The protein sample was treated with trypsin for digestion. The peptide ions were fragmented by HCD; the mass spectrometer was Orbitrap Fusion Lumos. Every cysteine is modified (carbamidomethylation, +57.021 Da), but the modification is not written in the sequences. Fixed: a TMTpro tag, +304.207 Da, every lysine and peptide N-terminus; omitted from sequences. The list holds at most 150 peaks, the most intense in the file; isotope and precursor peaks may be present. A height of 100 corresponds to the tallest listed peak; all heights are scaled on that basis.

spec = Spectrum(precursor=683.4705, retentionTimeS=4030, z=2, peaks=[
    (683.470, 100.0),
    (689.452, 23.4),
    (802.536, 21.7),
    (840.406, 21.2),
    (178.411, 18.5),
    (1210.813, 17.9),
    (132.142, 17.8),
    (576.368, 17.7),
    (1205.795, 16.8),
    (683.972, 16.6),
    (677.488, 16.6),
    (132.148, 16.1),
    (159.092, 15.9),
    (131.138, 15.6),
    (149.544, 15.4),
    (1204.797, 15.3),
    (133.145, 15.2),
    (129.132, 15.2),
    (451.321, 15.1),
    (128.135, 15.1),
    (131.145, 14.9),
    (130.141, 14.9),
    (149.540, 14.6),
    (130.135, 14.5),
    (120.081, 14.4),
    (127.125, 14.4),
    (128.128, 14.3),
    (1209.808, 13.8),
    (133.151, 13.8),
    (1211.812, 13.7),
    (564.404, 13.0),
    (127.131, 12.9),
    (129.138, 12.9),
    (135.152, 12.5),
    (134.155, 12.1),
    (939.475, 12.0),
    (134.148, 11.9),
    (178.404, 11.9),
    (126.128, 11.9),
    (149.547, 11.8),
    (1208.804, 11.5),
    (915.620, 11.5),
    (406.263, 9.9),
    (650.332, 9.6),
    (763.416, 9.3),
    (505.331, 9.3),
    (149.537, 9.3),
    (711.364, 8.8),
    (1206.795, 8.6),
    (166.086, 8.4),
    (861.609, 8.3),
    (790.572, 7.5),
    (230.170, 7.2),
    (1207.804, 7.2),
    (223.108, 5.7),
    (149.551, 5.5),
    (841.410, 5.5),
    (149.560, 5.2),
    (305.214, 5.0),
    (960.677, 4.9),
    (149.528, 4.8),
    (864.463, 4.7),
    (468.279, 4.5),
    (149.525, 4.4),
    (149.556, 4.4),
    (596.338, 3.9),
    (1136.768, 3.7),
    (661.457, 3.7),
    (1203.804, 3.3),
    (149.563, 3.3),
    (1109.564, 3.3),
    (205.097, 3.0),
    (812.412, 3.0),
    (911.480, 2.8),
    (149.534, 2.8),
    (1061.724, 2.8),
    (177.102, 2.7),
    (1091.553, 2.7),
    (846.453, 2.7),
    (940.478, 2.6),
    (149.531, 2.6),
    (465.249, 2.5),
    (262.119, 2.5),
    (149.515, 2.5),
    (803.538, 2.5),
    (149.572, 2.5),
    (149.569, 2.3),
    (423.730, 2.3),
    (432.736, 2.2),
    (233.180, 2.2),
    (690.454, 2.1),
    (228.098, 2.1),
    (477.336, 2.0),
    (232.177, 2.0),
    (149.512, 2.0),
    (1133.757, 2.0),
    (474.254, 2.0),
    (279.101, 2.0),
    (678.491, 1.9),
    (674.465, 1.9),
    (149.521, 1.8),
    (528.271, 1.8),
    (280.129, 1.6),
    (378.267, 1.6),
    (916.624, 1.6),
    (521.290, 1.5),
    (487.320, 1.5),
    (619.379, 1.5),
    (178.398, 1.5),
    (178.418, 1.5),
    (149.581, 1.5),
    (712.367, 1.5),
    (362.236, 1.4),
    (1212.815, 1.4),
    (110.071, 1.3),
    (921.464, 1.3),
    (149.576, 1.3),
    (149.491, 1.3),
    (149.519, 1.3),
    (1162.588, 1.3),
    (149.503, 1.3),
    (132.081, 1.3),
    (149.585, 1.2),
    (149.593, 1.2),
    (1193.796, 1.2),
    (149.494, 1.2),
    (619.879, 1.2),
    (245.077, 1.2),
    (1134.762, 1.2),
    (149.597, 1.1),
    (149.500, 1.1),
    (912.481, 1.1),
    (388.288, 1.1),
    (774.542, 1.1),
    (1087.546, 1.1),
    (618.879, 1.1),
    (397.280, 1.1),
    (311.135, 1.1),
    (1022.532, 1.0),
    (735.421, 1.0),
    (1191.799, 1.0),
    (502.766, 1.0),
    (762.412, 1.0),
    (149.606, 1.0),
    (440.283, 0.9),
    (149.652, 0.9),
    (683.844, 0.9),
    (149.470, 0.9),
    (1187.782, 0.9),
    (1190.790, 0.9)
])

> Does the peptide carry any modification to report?
No reportable modification.

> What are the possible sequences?
TVAILLK
Estimated confidence: 0.99

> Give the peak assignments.
451.321	y1 +K
564.404	y2 +L
677.488	y3 +L
790.572	y4 +I
861.609	y5 +A
960.677	y6 +V
406.263	b1 +T
505.331	b2 +V
576.368	b3 +A
689.452	b4 +I
802.536	b5 +L
915.620	b6 +L
487.320	b2-H2O
378.267	a1
477.336	a2
661.457	a4
774.542	a5
674.465	p-H2O^2
683.470	p^2
397.280	int(VAIL)
305.214	tag ion
126.128	tag reporter
127.125	tag reporter
127.131	tag reporter
128.128	tag reporter
128.135	tag reporter
129.132	tag reporter
129.138	tag reporter
130.135	tag reporter
130.141	tag reporter
131.138	tag reporter
131.145	tag reporter
132.142	tag reporter
132.148	tag reporter
133.145	tag reporter
133.151	tag reporter
134.148	tag reporter
134.155	tag reporter
135.152	tag reporter
678.491	y3 M+1
683.972	p^2 M+1
690.454	b4 M+1
803.538	b5 M+1
916.624	b6 M+1

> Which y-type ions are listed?
y1, y2, y3, y4, y5 and y6.

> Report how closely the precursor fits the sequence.
The theoretical m/z is 683.4699, which gives an error of +0.9 ppm.